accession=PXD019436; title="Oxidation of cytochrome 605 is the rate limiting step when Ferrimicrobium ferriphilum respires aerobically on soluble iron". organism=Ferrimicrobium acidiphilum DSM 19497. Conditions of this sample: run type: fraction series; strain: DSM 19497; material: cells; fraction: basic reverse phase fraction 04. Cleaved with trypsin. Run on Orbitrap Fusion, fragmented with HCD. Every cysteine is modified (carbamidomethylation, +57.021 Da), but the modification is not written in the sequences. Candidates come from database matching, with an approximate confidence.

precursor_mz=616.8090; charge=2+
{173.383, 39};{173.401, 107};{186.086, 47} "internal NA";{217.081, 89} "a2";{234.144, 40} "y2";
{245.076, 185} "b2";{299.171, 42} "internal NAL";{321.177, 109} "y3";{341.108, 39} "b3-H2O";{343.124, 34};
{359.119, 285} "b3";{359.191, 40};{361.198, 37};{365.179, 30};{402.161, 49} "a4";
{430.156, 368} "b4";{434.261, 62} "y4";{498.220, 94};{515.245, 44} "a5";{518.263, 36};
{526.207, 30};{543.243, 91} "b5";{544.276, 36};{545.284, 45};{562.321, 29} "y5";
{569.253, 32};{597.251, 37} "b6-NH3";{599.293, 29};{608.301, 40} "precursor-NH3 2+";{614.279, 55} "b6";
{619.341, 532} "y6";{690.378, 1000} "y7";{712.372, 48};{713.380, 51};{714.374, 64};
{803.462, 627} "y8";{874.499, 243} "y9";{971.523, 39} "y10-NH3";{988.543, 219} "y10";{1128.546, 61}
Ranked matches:
1) DENALAGQLSSK, probability 0.99
Modifications: none
Molecular formula: C50H85N15O21
Monoisotopic mass: 1231.6044 Da
Cleavages seen: 9 of 11
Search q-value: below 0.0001
Organism: Ferrimicrobium acidiphilum
Precursor neutral mass: 1231.603 Da
Termini: one end was not made by the enzyme
Order not fixed by the main ion series: D1-E2, S11-K12